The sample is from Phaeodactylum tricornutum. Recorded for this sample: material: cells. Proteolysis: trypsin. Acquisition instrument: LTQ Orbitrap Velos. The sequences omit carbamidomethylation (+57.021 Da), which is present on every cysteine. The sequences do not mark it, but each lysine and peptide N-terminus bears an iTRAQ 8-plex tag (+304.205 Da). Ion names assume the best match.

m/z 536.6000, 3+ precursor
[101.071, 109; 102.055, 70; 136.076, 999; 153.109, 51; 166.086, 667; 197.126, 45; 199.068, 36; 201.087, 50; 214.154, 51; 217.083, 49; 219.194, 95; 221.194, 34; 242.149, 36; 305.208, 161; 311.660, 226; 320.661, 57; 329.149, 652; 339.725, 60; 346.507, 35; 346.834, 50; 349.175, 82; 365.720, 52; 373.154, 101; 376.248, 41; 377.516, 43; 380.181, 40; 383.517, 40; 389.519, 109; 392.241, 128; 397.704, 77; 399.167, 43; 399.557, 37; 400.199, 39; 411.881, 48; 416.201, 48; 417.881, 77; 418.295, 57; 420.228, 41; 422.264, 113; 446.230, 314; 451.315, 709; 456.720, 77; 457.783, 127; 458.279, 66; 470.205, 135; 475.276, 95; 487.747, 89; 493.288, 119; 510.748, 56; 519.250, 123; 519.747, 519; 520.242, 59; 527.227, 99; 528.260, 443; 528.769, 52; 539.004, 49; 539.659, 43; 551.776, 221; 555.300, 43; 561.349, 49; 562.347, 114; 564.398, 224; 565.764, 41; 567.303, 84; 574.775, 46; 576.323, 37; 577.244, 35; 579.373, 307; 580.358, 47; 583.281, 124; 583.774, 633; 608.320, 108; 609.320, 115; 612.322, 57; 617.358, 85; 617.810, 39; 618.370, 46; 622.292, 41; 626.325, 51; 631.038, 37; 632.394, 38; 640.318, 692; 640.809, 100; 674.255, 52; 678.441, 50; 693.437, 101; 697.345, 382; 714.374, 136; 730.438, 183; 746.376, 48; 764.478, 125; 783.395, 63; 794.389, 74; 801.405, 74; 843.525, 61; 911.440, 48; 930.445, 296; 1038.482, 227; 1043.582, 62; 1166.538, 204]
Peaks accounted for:
136.076,immonium Y
640.318,b3
166.086,y1
329.149,y2
697.345,b4
1038.482,b7
1166.538,b8
305.208,tag ion
470.205,internal-PPM(ox)Q
392.241,b1
493.288,b2
101.071,immonium Q
373.154,internal-PM(ox)Q
475.276,b2-H2O
794.389,b5
612.322,a3
911.440,y7
399.167,internal-M(ox)GPP
576.323,b3-CH4SO
Candidate peptides:
1. STM(ox)GPPM(ox)QIYF (confidence 0.99)
PTMs: oxidation on M3 and oxidation on M7; Elemental formula: C65[13C]7H110N15[15N]O21S2; Precursor error: +6.4 ppm; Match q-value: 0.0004; Protein match: Ribosomal protein (PTTT1_LOCUS25626, A0A8J9X2Z5); Location: 219-229; Organism: Phaeodactylum tricornutum; Measured neutral mass: 1606.778 Da; Residues the ladder does not order: P6-M7